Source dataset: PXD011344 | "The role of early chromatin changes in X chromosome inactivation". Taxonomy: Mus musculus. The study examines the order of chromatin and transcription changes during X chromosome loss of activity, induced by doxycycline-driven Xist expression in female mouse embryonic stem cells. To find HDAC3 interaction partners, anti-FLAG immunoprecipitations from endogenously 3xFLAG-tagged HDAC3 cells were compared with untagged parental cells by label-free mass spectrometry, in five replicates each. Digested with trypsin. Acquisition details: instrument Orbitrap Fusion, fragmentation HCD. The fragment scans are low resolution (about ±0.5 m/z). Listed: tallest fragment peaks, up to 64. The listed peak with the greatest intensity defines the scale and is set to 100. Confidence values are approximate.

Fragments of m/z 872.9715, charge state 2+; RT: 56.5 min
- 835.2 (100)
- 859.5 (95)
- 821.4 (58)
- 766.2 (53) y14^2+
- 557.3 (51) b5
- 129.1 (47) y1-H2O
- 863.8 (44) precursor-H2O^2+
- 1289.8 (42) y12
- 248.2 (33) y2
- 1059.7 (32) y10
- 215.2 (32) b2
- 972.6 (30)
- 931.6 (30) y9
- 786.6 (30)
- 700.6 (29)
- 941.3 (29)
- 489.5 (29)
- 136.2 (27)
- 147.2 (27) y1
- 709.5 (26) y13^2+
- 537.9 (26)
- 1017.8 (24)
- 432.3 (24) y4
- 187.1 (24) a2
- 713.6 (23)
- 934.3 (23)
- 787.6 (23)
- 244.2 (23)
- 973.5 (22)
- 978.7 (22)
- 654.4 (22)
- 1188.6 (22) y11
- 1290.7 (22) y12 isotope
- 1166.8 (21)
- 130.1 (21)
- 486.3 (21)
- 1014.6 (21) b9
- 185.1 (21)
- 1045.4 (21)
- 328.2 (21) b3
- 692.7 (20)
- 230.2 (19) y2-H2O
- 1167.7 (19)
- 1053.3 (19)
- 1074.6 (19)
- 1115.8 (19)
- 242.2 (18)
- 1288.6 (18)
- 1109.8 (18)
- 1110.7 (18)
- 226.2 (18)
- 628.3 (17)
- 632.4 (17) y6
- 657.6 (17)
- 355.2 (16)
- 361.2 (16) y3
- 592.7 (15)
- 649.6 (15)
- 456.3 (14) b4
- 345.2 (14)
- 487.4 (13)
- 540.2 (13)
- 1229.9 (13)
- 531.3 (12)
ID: DVLQTEKAEVAEALTK
Est. probability: 0.99
Also possible: nothing close
Modifications: none
Calculated mass: 1743.9254 Da
Precursor error: +1.7 ppm
Share of listed intensity explained: 36%
Backbone bonds with an ion: 12 of 15
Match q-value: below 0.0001
Protein's organism: Mus musculus
Observed mass: 1743.928 Da